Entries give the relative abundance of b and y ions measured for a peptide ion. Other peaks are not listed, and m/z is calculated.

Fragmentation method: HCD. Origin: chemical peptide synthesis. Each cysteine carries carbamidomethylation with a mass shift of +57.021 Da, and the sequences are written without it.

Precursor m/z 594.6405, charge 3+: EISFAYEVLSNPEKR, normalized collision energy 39
843.468 ... 100 (y7)
730.384 ... 96 (y6)
942.537 ... 66 (y8)
1071.579 ... 49 (y9)
529.309 ... 49 (y4)
303.214 ... 39 (y2)
175.119 ... 31 (y1)
643.352 ... 29 (y5)
1234.643 ... 19 (y10)
1305.680 ... 10 (y11)
617.825 ... 9 (y10 2+)
471.772 ... 8 (y8 2+)
422.238 ... 7 (y7 2+)
536.293 ... 7 (y9 2+)
653.344 ... 6 (y11 2+)
243.134 ... 4 (b2)
265.158 ... 3 (y4 2+)

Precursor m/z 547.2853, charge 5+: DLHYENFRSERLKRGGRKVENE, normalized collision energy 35
148.060 ... 100 (y1)
366.177 ... 50 (b3)
618.309 ... 37 (y5)
735.393 ... 36 (y18 3+)
789.747 ... 23 (y19 3+)
229.118 ... 16 (b2)
481.283 ... 11 (y12 3+)
265.124 ... 9 (b4 2+)
553.308 ... 9 (y14 3+)
262.103 ... 9 (y2)
654.364 ... 6 (y16 3+)
692.379 ... 6 (y17 3+)
522.781 ... 4 (y9 2+)
888.453 ... 4 (y8)
483.229 ... 3 (b11 3+)

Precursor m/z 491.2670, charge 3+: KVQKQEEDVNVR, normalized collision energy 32
602.326 ... 100 (y5)
487.299 ... 79 (y4)
731.368 ... 72 (y6)
860.411 ... 65 (y7)
388.230 ... 64 (y3)
672.349 ... 54 (y11 2+)
558.786 ... 46 (y9 2+)
988.469 ... 41 (y8)
622.815 ... 26 (y10 2+)
356.229 ... 23 (b3)
175.119 ... 22 (y1)
493.251 ... 19 (b8 2+)
1116.564 ... 18 (y9)
274.187 ... 13 (y2)
484.324 ... 12 (b4)
371.216 ... 12 (b6 2+)
228.171 ... 7 (b2)
435.738 ... 7 (b7 2+)
612.383 ... 4 (b5)
599.807 ... 3 (b10 2+)
306.695 ... 3 (b5 2+)
985.495 ... 3 (b8)
542.785 ... 2 (b9 2+)
494.738 ... 2 (y8 2+)
244.153 ... 2 (y4 2+)
242.666 ... 1 (b4 2+)

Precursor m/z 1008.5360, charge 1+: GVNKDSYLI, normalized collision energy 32
514.262 ... 100 (b5)
601.294 ... 68 (b6)
764.357 ... 68 (b7)
877.441 ... 49 (b8)
271.140 ... 39 (b3)
157.097 ... 27 (b2)

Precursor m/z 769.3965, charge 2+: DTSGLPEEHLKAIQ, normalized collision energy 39
147.076 ... 100 (y1)
217.082 ... 50 (b2)
361.135 ... 23 (b4)
459.293 ... 17 (y4)
260.160 ... 16 (y2)
1064.573 ... 11 (y9)
709.436 ... 7 (y6)
532.790 ... 6 (y9 2+)
474.219 ... 6 (b5)
572.377 ... 6 (y5)
331.198 ... 3 (y3)
966.416 ... 3 (b9)
838.478 ... 3 (y7)

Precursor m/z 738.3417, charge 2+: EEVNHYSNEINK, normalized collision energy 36
261.156 ... 100 (y2)
147.113 ... 55 (y1)
259.092 ... 44 (b2)
374.240 ... 42 (y3)
1102.444 ... 41 (b9)
609.263 ... 32 (b5)
772.326 ... 23 (b6)
867.421 ... 21 (y7)

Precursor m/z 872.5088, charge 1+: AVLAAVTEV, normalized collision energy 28
426.271 ... 100 (b5)
355.234 ... 50 (b4)
525.340 ... 29 (b6)
284.197 ... 28 (b3)
626.387 ... 12 (b7)
348.177 ... 9 (y3)
755.430 ... 8 (b8)
171.113 ... 6 (b2)
247.129 ... 4 (y2)
447.245 ... 3 (y4)
518.282 ... 3 (y5)
702.403 ... 1 (y7)
589.319 ... 1 (y6)

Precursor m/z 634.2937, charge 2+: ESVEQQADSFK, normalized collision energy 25
952.437 ... 100 (y8)
695.336 ... 89 (y6)
823.394 ... 85 (y7)
567.277 ... 79 (y5)
496.240 ... 47 (y4)
381.213 ... 38 (y3)
526.256 ... 31 (y9 2+)
217.082 ... 27 (b2)
1051.505 ... 25 (y9)
476.722 ... 20 (y8 2+)
147.113 ... 18 (y1)
294.181 ... 16 (y2)
316.150 ... 16 (b3)
412.201 ... 14 (y7 2+)
445.193 ... 13 (b4)
569.772 ... 8 (y10 2+)
573.251 ... 5 (b5)
701.310 ... 4 (b6)
1138.537 ... 3 (y10)
887.374 ... 3 (b8)
772.347 ... 3 (b7)
348.172 ... 1 (y6 2+)
974.406 ... 1 (b9)
1121.475 ... 1 (b10)

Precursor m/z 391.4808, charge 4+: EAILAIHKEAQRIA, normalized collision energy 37
476.770 ... 100 (y8 2+)
687.378 ... 81 (y6)
815.473 ... 78 (y7)
558.336 ... 39 (y5)
568.830 ... 34 (y10 2+)
533.312 ... 19 (y9 2+)
952.532 ... 18 (y8)
487.299 ... 16 (y4)
408.240 ... 15 (y7 2+)
625.372 ... 13 (y11 2+)
359.240 ... 12 (y3)

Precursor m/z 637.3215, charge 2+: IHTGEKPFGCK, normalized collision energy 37
251.150 ... 100 (b2)
608.286 ... 96 (y5)
1023.493 ... 52 (y9)
147.113 ... 36 (y1)
364.165 ... 33 (y3)
580.779 ... 27 (y10 2+)
922.445 ... 26 (y8)
736.381 ... 17 (y6)
307.143 ... 13 (y2)
352.198 ... 13 (b3)
511.233 ... 9 (y4)
564.269 ... 8 (b10 2+)
512.250 ... 6 (y9 2+)

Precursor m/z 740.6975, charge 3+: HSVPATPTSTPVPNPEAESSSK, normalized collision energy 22
523.243 ... 100 (y10 2+)
1045.480 ... 56 (y10)
621.304 ... 33 (y12 2+)
1241.601 ... 30 (y12)
1175.605 ... 27 (b12)
979.484 ... 19 (b10)
588.306 ... 16 (b12 2+)
834.384 ... 13 (y8)
538.772 ... 9 (b11 2+)
593.304 ... 9 (b6)
490.246 ... 6 (b10 2+)
396.206 ... 5 (b8 2+)
417.696 ... 5 (y8 2+)
791.405 ... 4 (b8)
878.437 ... 4 (b9)
671.828 ... 3 (y13 2+)
1144.548 ... 3 (y11)
408.209 ... 3 (y4)
608.289 ... 2 (y6)
537.251 ... 2 (y5)
345.682 ... 2 (b7 2+)
948.427 ... 2 (y9)
814.394 ... 2 (y16 2+)
715.344 ... 2 (y14 2+)
474.717 ... 1 (y9 2+)
147.113 ... 1 (y1)

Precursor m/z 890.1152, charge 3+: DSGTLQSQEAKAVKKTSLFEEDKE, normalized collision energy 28
1034.034 ... 100 (y18 2+)
1098.063 ... 71 (y19 2+)
361.135 ... 60 (b4)
1154.605 ... 47 (y20 2+)
276.155 ... 36 (y2)
1097.500 ... 23 (y9)
1225.595 ... 22 (y10)
1197.095 ... 20 (b22 2+)
1139.582 ... 20 (b21 2+)
391.182 ... 19 (y3)
996.452 ... 19 (y8)
474.219 ... 18 (b5)
926.489 ... 18 (y16 2+)
786.423 ... 17 (b15 2+)
1075.060 ... 17 (b20 2+)
990.518 ... 16 (y17 2+)
148.060 ... 15 (y1)
203.066 ... 15 (b2)
602.278 ... 13 (b6)
677.348 ... 13 (y11 2+)
520.225 ... 12 (y4)
796.336 ... 11 (y6)
762.401 ... 9 (y13 2+)
946.411 ... 9 (b9)
649.268 ... 8 (y5)

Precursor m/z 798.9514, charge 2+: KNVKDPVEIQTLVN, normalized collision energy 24
732.925 ... 100 (b13 2+)
683.390 ... 78 (b12 2+)
626.848 ... 33 (b11 2+)
585.336 ... 17 (b5)
1023.583 ... 14 (b9)
1151.642 ... 12 (b10)
910.499 ... 11 (b8)
470.309 ... 9 (b4)
342.214 ... 7 (b3)
576.325 ... 7 (b10 2+)
574.320 ... 6 (y5)
1012.567 ... 6 (y9)
232.129 ... 5 (y2)
446.261 ... 4 (y4)
133.061 ... 4 (y1)
1252.690 ... 3 (b11)
512.295 ... 3 (b9 2+)